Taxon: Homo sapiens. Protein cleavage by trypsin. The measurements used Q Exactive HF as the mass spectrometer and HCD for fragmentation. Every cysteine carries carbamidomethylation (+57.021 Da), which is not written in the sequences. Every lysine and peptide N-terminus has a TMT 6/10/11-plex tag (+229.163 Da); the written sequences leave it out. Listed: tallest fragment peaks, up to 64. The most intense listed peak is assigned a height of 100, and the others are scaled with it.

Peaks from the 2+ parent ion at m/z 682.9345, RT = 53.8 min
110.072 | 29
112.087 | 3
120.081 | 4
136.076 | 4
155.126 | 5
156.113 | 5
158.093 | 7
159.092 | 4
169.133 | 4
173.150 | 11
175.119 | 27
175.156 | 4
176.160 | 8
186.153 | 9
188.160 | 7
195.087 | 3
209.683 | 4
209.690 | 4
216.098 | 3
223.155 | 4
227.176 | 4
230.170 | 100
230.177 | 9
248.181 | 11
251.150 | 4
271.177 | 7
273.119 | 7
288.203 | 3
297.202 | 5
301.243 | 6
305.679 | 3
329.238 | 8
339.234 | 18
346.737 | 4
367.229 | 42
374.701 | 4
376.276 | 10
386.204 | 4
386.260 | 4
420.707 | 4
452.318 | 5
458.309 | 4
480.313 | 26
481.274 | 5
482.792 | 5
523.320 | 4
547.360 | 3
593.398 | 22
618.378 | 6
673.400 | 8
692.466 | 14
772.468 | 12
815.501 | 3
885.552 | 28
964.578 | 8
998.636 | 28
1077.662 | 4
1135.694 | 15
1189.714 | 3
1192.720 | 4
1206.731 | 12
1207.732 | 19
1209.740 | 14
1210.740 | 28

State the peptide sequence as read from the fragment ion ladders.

Charge 2+ and m/z 682.9345 put the neutral mass of the precursor at 1363.854 Da.

The y series is read from the C-terminus and starts from water plus a proton (19.018):
y1 175.119: +156.101 = R
y2 288.203: +113.084 = L/I
y4 458.309: +170.106 = a mass that would fit A + V, or G + L/I
y6 673.400: +215.091 = a mass that would fit N + T, or Q + S
y7 772.468: +99.068 = V
y8 885.552: +113.084 = L/I
y9 998.636: +113.084 = L/I
Gap from the last y ion to MH+: 366.23 = H with the terminal +229.16

b ladder (N-terminus first), start = proton (1.007):
b1 367.229: +366.222 = H with the terminal +229.16
b2 480.313: +113.084 = L/I
b3 593.398: +113.085 = L/I
b4 692.466: +99.068 = V
b ion 964.578: +272.112 = a stretch that the mass alone does not identify
b ion 1077.662: +113.084 = L/I
Final b -> MH+ less water: 269.19 = a mass that would fit L/I + R

Given the precursor mass, the b ion at 964.578 and the y ion at 458.309 break bonds that are 57.02 apart: G

Combined: HLLV[215.091]GLLR. These steps give only the mass of each gap. Mass does not tell L from I, so L stands for either.

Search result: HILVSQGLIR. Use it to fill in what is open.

Gap 215.091 -> SQ (215.091)
Whole peptide: calculated 1363.850 Da, measured 1363.854.

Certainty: 0.99
Peaks accounted for: 110.072 (imm(H)), 112.087 (imm(R-NH3)), 158.093 (y1-NH3), 175.119 (y1), 216.098 (SQ internal), 227.176 (IL internal), 230.170 (whole tag), 271.177 (y2-NH3), 273.119 (SQG internal), 288.203 (y2), 339.234 (a1), 367.229 (b1), 386.204 (SQGL internal), 452.318 (a2), 458.309 (y4), 480.313 (b2), 482.792 (b7++), 593.398 (b3), 673.400 (y6), 692.466 (b4), 772.468 (y7), 885.552 (y8), 964.578 (b7), 998.636 (y9), 1077.662 (b8)